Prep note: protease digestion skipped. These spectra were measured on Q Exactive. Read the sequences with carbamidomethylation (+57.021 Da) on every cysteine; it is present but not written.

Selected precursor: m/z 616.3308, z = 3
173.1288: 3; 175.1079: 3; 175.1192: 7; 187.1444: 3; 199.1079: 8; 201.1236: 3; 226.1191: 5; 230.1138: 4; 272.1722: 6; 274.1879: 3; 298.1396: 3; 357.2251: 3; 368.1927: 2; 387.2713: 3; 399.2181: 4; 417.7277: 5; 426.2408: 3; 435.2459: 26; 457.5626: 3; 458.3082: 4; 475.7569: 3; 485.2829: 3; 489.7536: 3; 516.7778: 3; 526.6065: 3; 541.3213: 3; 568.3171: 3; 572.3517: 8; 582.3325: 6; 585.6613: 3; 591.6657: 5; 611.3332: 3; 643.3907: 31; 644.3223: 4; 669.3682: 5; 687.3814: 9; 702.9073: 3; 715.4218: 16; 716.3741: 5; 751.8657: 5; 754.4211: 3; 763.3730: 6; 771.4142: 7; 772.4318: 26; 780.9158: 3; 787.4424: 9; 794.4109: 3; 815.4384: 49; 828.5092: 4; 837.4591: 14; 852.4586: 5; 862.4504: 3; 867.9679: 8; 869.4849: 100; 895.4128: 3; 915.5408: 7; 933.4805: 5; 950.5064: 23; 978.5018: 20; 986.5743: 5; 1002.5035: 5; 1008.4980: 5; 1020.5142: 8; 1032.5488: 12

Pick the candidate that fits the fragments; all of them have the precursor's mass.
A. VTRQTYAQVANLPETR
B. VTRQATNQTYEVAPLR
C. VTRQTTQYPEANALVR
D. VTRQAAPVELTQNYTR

Final answer: C, VTRQTTQYPEANALVR.

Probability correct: 0.99
Peak labels: 173.13 (a(2)) | 175.12 (y(1)) | 201.12 (b(2)) | 230.11 (int(QT)) | 274.19 (y(2)) | 298.14 (int(PEA)) | 357.23 (b(3)) | 387.27 (y(3)) | 399.22 (b(7)-H2O++) | 426.24 (y(8)-H2O++) | 435.25 (y(8)++) | 458.31 (y(4)) | 485.28 (b(4)) | 489.75 (b(8)++) | 516.78 (y(9)++) | 568.32 (b(5)-H2O) | 572.35 (y(5)) | 643.39 (y(6)) | 669.37 (b(6)-H2O) | 687.38 (b(6)) | 754.42 (y(7)-H2O) | 772.43 (y(7)) | 787.44 (a(7)) | 815.44 (b(7)) | 852.46 (y(8)-NH3) | 869.48 (y(8)) | 950.51 (a(8)) | 978.50 (b(8)) | 1032.55 (y(9))